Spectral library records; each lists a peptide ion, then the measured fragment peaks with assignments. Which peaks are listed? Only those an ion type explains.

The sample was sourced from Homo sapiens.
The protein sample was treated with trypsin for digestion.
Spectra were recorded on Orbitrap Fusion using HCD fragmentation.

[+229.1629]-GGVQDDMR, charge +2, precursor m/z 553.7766
112.087; 79 [immonium R-NH3]
158.092; 204 [y_1-NH3]
175.119; 853 [y_1]
230.170; 771 [cleaved tag]
259.197; 37 [a_1]
287.191; 58 [b_1]
289.133; 94 [y_2-NH3]
306.159; 1000 [y_2]
344.213; 94 [b_2]
415.286; 120 [a_3]
421.186; 148 [y_3]
443.281; 185 [b_3]
571.339; 66 [b_4]
686.367; 145 [b_5]
801.394; 436 [b_6]
Assignment confidence: very high